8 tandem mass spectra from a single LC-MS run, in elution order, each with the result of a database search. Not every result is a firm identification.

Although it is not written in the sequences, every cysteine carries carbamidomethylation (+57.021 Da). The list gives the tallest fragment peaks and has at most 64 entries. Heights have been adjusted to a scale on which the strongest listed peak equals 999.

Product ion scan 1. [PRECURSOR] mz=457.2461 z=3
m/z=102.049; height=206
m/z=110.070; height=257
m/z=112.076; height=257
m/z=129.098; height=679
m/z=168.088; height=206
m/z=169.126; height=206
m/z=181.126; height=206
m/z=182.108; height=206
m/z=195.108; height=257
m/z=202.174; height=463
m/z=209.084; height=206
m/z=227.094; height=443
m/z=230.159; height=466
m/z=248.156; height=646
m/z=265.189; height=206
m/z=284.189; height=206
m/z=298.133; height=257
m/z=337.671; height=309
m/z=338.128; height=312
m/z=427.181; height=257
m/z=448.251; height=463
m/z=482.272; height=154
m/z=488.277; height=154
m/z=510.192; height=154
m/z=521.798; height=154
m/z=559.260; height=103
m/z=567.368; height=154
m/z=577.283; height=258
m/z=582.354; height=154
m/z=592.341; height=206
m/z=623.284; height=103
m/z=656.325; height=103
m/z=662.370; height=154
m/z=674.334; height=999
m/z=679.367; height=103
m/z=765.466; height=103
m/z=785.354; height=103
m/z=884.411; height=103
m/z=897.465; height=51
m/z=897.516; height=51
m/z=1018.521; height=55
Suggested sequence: NKKPVEPEAETK
Reliability: 90%
Explained peaks:
248.156	y2
284.189	b5^2
337.671	y6^2
427.181	internal-EPEA
567.368	b5
577.283	y5
656.325	y6-18
674.334	y6
679.367	b6-17
785.354	y7-18

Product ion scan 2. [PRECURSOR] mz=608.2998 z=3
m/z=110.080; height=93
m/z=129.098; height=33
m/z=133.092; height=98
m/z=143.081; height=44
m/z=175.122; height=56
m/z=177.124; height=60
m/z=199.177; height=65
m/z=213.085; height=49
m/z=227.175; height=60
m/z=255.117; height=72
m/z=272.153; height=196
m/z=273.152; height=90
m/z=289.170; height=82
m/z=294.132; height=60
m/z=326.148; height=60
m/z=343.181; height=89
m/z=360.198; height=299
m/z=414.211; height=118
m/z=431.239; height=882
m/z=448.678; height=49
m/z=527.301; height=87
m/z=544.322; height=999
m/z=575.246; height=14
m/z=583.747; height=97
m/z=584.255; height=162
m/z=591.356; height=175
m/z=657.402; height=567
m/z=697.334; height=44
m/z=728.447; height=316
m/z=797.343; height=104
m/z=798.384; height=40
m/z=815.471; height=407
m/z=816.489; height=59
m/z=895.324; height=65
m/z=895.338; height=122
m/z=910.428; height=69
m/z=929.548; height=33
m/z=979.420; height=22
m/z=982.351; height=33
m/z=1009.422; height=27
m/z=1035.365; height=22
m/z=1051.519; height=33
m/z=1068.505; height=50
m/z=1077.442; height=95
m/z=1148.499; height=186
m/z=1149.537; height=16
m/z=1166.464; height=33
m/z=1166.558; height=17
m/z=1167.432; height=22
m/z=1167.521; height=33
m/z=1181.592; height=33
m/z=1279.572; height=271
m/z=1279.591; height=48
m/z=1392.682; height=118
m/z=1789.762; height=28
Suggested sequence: KYHSS(ph)PDISALIAANR
Reliability: 65%
Also possible: KYHS(ph)SPDISALIAANR, 25%; KY(ph)HSSPDISALIAANR, 10%
Explained peaks, assuming the first:
143.081	internal-AA
175.122	y1
227.175	internal-LI
360.198	y3
414.211	y4-17
431.239	y4
527.301	y5-17
544.322	y5
575.246	b10-17^2
583.747	b10^2
657.402	y6
728.447	y7
797.343	b7-98
815.471	y8
895.338	b7
910.428	b8-98
1068.505	b10-98
1077.442	b9-18
1148.499	b10-18
1181.592	b11-98
1279.572	b11
1392.682	b12

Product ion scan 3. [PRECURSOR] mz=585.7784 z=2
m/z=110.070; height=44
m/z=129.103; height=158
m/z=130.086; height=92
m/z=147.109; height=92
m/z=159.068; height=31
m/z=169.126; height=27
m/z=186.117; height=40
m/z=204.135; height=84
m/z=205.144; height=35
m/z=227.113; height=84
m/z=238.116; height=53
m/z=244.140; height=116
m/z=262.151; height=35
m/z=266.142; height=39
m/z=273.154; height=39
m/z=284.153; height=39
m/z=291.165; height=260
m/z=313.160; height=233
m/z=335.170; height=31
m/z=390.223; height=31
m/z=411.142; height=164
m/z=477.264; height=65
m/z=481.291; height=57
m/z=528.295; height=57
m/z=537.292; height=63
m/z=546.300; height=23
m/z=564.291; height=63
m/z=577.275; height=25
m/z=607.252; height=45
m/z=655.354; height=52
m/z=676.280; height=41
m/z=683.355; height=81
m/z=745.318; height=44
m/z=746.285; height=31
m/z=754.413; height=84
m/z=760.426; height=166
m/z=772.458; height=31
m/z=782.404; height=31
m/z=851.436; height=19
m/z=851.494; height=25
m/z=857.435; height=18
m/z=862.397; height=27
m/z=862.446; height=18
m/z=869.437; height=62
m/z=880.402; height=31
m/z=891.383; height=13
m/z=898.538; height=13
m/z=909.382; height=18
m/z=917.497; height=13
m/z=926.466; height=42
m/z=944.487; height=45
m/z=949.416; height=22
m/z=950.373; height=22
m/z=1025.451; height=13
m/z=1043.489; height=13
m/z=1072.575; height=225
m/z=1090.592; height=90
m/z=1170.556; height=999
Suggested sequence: SRS(ph)PVSSVSGK
Reliability: 99%
Explained peaks:
129.103	y1-18
130.086	y1-17
204.135	y2
227.113	b2-17
244.140	b2
273.154	y3-18
291.165	y3
313.160	b3-98
411.142	b3
477.264	y5
564.291	y6
577.275	precursor-17^2
607.252	b5
676.280	b6-18
683.355	b7-98
760.426	y8
782.404	b8-98
862.397	b8-18
869.437	b9-98
880.402	b8
926.466	b10-98
949.416	b9-18
1170.556	precursor

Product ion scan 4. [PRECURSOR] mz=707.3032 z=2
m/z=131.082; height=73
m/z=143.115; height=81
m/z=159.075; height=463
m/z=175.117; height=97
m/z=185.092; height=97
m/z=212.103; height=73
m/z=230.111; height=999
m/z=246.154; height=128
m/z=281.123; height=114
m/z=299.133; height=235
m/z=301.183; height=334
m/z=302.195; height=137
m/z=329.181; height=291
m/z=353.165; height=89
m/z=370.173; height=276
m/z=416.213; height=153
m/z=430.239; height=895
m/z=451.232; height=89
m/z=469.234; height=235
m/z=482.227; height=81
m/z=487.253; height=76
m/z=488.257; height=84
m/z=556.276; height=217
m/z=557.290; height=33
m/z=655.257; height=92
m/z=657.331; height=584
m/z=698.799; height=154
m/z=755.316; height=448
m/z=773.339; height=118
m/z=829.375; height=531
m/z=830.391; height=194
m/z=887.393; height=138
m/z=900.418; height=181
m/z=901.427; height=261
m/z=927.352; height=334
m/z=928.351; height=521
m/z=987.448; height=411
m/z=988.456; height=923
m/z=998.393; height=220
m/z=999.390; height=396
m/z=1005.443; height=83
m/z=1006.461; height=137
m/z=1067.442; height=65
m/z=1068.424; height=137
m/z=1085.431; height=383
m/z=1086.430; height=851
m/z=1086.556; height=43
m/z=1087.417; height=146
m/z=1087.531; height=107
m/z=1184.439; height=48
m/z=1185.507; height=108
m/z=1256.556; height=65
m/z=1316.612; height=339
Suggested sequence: TGAVSAGDTGS(ph)PSAR
Reliability: 95%
Explained peaks:
131.082	a2
159.075	b2
175.117	y1
185.092	internal-PS
212.103	b3-18
230.111	b3
246.154	y2
329.181	b4
416.213	b5
430.239	y4
469.234	b6-18
487.253	b6
556.276	y6-98
657.331	y7-98
698.799	precursor-17^2
755.316	y7
829.375	y9-98
900.418	y10-98
927.352	y9
987.448	y11-98
998.393	y10
1085.431	y11

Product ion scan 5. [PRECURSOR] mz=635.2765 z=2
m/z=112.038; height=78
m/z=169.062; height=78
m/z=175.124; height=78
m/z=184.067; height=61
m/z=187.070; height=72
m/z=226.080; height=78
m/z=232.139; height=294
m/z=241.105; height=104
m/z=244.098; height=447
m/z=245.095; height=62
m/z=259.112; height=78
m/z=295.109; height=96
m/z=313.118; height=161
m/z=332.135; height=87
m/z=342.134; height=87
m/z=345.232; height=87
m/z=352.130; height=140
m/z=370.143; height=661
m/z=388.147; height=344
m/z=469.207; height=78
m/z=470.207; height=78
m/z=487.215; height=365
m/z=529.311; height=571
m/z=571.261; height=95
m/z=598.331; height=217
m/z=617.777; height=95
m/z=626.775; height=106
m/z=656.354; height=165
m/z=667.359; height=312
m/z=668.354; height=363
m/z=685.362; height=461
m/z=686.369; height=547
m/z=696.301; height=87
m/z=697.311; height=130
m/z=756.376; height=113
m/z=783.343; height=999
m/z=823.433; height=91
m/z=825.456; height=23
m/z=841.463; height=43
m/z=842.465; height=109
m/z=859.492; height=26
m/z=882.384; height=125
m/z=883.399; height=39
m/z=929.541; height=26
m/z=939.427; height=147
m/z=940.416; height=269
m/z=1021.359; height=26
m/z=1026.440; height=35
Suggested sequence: (ac)-SGGSGVSS(ph)PSLGR
Reliability: 99%
Explained peaks:
169.062	b2-18
187.070	b2
226.080	b3-18
232.139	y2
313.118	b4-18
370.143	b5-18
388.147	b5
469.207	b6-18
487.215	b6
529.311	y5
598.331	y6-98
626.775	precursor-17^2
685.362	y7-98
696.301	y6
783.343	y7
841.463	y9-98
939.427	y9

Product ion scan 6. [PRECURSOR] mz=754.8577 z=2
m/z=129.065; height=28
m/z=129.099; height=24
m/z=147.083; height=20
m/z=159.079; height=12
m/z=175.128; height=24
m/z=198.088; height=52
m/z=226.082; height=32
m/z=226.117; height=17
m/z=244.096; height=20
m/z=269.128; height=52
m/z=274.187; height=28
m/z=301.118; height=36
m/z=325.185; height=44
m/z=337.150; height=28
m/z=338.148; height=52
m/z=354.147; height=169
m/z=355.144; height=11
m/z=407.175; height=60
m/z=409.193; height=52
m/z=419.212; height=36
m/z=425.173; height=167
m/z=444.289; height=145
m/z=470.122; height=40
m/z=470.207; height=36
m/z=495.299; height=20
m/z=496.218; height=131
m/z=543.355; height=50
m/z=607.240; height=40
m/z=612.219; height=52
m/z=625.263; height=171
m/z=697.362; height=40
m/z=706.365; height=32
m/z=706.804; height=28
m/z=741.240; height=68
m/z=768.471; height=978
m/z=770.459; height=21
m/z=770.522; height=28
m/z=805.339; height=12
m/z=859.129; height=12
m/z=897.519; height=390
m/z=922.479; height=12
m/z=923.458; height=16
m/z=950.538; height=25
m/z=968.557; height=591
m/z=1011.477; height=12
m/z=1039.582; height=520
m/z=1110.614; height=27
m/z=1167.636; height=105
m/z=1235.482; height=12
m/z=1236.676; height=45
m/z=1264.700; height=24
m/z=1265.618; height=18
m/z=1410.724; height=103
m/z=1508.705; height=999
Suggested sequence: SSS(ph)GAAAEPQVAVVR
Reliability: 40%
Also possible: S(ph)SSGAAAEPQVAVVR, 40%; SS(ph)SGAAAEPQVAVVR, 15%
Explained peaks, assuming the first:
129.065	internal-GA
226.117	internal-PQ
244.096	b3-98
274.187	y2
301.118	b4-98
325.185	internal-PQV
444.289	y4
470.122	b5
543.355	y5
741.240	b8
768.471	y7
897.519	y8
950.538	y9-18
968.557	y9
1039.582	y10
1110.614	y11
1167.636	y12
1236.676	y13-98
1508.705	precursor

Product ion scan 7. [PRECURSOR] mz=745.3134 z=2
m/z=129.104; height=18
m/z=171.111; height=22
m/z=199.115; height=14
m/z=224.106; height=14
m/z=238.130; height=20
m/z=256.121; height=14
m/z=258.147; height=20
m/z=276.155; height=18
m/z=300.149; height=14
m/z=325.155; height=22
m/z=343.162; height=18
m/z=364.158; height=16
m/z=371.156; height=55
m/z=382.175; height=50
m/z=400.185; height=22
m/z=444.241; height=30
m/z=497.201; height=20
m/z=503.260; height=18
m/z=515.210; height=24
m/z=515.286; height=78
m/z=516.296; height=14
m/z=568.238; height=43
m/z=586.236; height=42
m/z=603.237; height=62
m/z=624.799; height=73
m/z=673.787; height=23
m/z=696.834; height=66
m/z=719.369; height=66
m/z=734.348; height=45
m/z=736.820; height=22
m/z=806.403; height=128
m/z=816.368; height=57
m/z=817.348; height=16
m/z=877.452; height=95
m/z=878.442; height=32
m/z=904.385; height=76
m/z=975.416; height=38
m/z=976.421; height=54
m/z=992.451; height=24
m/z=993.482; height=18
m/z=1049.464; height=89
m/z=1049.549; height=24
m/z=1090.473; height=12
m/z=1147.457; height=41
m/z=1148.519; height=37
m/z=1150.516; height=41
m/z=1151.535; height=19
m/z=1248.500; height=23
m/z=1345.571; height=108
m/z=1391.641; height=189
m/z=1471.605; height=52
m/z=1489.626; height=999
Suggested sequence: SGPTGDASGFAS(ph)VEK
Reliability: 99%
Explained peaks:
224.106	b3-18
258.147	y2-18
276.155	y2
325.155	b4-18
343.162	b4
371.156	internal-PTGD
382.175	b5-18
400.185	b5
444.241	y4-98
497.201	b6-18
515.210	b6
515.286	y5-98
568.238	b7-18
586.236	b7
719.369	y7-98
806.403	y8-98
817.348	y7
877.452	y9-98
904.385	y8
975.416	y9
992.451	y10-98
1147.457	y11
1150.516	y12-98
1248.500	y12
1345.571	y13
1489.626	precursor

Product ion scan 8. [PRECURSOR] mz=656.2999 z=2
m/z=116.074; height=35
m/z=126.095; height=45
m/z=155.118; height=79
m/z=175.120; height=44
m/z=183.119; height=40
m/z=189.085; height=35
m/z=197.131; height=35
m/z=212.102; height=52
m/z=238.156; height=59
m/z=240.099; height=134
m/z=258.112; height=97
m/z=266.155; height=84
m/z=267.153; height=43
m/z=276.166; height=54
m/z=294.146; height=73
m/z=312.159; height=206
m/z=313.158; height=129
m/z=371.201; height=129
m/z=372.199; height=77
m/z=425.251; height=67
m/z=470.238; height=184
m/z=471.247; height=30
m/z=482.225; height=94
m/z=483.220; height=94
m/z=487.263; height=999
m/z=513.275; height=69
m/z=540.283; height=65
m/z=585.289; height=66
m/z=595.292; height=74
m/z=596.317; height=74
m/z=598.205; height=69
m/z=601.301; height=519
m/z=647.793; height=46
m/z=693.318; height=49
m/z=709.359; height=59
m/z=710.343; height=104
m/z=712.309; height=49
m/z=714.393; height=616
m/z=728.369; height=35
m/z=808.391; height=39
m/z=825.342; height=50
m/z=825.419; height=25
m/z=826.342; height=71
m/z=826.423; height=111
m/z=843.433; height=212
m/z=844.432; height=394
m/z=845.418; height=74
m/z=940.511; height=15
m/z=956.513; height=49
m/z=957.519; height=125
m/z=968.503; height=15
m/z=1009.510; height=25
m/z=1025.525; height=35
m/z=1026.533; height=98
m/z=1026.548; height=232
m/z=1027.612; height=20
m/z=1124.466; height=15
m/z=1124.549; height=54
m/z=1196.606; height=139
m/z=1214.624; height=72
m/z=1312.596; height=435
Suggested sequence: STS(ph)LELNPNTR
Reliability: 90%
Explained peaks:
175.120	y1
189.085	b2
212.102	internal-NP
258.112	b3-98
276.166	y2
372.199	y3-18
470.238	y4-17
487.263	y4
513.275	y9-98^2
598.205	b5
601.301	y5
647.793	precursor-17^2
714.393	y6
825.342	b7
825.419	y7-18
843.433	y7
956.513	y8
1025.525	y9-98

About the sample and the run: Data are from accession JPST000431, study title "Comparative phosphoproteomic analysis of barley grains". Recorded for this sample: organism: Hordeum vulgare; material: seed embryo; extract: phosphopeptide enrichment (HAMMOC). The peptides result from digestion with trypsin. Mass spectrometer used: TripleTOF 5600.